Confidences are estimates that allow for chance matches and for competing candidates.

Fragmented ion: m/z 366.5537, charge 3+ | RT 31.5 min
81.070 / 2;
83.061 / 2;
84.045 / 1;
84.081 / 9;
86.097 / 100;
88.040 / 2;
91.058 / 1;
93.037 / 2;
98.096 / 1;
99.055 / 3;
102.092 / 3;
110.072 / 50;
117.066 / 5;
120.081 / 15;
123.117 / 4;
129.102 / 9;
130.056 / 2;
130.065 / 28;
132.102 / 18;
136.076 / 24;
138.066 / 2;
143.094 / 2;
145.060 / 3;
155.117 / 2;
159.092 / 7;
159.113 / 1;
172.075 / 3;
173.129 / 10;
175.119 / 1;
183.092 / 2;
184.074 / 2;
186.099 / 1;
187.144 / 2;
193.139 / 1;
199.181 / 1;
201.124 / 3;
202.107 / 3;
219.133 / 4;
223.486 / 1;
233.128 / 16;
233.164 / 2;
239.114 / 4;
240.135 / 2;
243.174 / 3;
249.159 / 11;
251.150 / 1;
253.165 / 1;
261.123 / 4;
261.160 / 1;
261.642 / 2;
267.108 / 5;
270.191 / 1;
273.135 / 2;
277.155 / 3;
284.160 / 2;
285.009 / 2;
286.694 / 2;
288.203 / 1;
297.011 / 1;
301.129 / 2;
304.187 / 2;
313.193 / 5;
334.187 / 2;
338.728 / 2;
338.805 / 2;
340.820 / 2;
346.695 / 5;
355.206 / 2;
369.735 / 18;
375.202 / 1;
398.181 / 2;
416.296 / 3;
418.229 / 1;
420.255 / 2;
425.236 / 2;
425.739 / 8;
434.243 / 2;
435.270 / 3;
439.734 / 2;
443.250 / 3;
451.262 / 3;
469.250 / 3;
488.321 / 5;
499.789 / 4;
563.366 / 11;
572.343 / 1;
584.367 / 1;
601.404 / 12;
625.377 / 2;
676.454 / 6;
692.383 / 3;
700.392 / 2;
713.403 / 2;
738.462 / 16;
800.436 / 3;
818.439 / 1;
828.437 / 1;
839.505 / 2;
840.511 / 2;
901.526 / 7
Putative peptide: VPYHIRLSI (99%)
Mods: none
Precursor mass error: -0.0 ppm
Matched intensity: 52%
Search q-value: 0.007
Neutral mass: 1096.639 Da
Order not fixed by the main ion series: R6-L7
Labelled peaks: 86.097 (imm. L/I) | 110.072 (imm. H) | 132.102 (y1) | 136.076 (imm. Y) | 201.124 (y2-18) | 219.133 (y2) | 233.128 (internal PY-28) | 251.150 (internal HI) | 261.123 (internal PY) | 270.191 (internal IR) | 273.135 (internal YH-28) | 301.129 (internal YH) | 369.735 (y6^2+) | 398.181 (internal PYH) | 451.262 (y7^2+) | 488.321 (y4) | 499.789 (y8^2+) | 601.404 (y5) | 738.462 (y6) | 901.526 (y7)

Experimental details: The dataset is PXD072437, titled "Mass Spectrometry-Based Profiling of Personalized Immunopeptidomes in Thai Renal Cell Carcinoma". Taxon: Homo sapiens. Conditions of this sample: material: kidney tumour tissue; clinical group: renal cell carcinoma; extract: HLA class I immunopeptides (W6/32 immunoprecipitation); fraction: 5. A protease was not used on the sample before the peptides were measured. Spectrometer: Q Exactive HF.